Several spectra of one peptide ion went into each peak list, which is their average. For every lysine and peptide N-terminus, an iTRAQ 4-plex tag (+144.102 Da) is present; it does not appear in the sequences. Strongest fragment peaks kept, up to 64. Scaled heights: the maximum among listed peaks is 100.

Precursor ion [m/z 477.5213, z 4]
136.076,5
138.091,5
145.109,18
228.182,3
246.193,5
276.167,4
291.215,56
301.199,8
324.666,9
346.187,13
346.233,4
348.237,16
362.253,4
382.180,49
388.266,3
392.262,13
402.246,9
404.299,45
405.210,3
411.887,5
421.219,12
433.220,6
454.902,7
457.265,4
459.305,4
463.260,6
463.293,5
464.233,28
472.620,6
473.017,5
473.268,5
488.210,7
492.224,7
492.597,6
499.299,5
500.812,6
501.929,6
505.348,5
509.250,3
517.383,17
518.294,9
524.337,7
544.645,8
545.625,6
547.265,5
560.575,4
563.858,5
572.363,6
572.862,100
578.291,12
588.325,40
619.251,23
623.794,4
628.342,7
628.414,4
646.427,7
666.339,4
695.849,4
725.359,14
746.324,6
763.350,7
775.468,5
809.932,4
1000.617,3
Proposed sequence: MSERDPKEEILK, probability 99%
Explained intensity: 61%
Backbone bonds with an ion: 10 of 11
Residues whose order the peaks leave open: S2-E3
Marked peaks:
y1 +K: 291.215
y2 +L: 404.299
y3 +I: 517.383
y4 +E: 646.427
y5 +E: 775.468
y6(2+) +K: 524.337
y7(2+) +P: 572.862
y9(3+) +RD: 472.620
y11(3+) +SE: 544.645
b3 +MSE: 492.224
b4(2+) +R: 324.666
b5 +D: 763.350
b5(2+): 382.180
b8(3+) +PKE: 421.219
b9(2+) +E: 695.849
b9(3+): 464.233
b10(3+) +I: 501.929
y4-18: 628.414
y7-18(2+): 563.858
b5-17: 746.324
parent-18(4+): 473.017
parent-17(4+): 473.268
internal KE: 402.246
internal SERD: 488.210
internal PKE: 499.299
internal PKEE: 628.342
intact tag: 145.109

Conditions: Derived from Plasmodium falciparum. Tandem mass spectra were obtained by HCD.